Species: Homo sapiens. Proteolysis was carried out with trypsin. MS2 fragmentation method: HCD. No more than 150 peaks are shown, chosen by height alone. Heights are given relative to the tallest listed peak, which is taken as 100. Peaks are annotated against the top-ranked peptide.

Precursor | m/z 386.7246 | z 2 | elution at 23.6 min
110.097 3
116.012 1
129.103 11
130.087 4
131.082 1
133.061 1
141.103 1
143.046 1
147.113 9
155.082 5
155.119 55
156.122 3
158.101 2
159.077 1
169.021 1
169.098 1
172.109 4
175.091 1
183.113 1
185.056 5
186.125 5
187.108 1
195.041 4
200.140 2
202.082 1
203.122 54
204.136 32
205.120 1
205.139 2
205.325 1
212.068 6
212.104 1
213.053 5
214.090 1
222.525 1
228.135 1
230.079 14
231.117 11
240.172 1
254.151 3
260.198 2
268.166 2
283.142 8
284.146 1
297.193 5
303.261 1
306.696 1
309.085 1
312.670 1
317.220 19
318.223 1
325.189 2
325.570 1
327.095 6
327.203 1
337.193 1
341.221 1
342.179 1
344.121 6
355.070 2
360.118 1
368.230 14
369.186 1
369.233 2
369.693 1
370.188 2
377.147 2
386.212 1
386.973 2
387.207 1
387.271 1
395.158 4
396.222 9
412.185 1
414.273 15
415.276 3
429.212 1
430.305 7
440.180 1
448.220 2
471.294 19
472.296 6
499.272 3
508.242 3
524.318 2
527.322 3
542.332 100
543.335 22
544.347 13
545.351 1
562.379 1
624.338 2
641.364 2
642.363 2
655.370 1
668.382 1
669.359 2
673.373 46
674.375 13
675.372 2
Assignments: 147.11 = y1 +K, 260.20 = y2 +I, 317.22 = y3 +G, 414.27 = y4 +P, 471.29 = y5 +G, 542.33 = y6 +A, 673.37 = y7 +M, 337.19 = y7^2, 231.12 = b2 +VM, 129.10 = y1-18, 130.09 = y1-17, 203.12 = a2, 155.08 = internal-GP, 212.10 = internal-GPG, 268.17 = internal-PGI, 283.14 = internal-AGPG, 325.19 = internal-GPGI, 284.15 = internal-AGPG iso1, 318.22 = y3 iso1, 415.28 = y4 iso1, 472.30 = y5 iso1, 543.34 = y6 iso1, 674.38 = y7 iso1, 675.37 = y7 iso2
Possible sequences:
1. VMAGPGIK: 99%
Modified residues: none
Theoretical neutral mass: 771.4313 Da
Precursor error: +4.3 ppm
Taxon: Homo sapiens